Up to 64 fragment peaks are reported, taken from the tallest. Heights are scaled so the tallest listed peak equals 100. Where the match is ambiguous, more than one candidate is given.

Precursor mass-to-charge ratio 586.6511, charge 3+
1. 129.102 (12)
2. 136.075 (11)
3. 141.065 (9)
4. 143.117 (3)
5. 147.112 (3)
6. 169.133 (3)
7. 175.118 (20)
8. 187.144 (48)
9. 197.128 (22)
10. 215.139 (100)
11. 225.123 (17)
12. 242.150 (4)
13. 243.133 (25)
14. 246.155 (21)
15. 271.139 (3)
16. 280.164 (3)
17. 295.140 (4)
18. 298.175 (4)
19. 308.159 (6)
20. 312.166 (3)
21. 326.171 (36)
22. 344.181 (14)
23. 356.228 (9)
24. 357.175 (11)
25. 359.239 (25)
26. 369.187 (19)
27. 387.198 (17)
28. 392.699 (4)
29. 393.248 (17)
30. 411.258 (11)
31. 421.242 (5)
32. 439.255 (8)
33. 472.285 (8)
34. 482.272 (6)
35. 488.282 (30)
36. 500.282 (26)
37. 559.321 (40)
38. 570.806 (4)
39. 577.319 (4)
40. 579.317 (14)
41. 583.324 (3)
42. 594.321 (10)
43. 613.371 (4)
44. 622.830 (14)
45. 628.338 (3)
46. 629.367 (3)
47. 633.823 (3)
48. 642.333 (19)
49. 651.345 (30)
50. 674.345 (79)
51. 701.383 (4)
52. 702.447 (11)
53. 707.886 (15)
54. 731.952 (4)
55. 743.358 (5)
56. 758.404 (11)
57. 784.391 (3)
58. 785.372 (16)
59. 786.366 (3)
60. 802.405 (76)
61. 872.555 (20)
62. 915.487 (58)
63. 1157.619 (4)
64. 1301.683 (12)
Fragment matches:
y1 +R: 175.118
y2 +A: 246.155
y3 +I: 359.239
y4 +E: 488.282
y5 +A: 559.321
y5^2: 280.164
y6 +D: 674.345
y7 +Q: 802.405
y8 +L: 915.487
y9 +K[GG]: 1157.619
y9^2: 579.317
y10^2 +S: 622.830
y11 +G: 1301.683
y11^2: 651.345
y12^2 +I: 707.886
y13^2 +T: 758.404
b2 +EL: 243.133
b3 +T: 344.181
y7-H2O: 784.391
y7-NH3: 785.372
y7-H2O^2: 392.699
y9-NH3^2: 570.806
y11-H2O^2: 642.333
b2-H2O: 225.123
b3-H2O: 326.171
b4-H2O: 439.255
a2: 215.139
internal LQ: 242.150
internal K[GG]L: 356.228
internal LQD: 357.175
internal GSK[GG]-H2O: 369.187
internal GSK[GG]: 387.198
internal IGSK[GG]: 500.282
ID: ELTIGSK[GG]LQDAEIAR (99%)
Elemental formula: C74H128N22O27 | Monoisotopic mass: 1756.9319 Da | Precursor mass error: -0.3 ppm | Matched intensity: 75% | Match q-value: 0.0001 | Taxon: Mus musculus | Order not fixed by the main ion series: E1-L2

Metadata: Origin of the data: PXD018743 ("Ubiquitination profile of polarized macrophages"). The biological source of the sample is Mus musculus. The protease here was trypsin. Note that the data were acquired on Q Exactive with HCD fragmentation.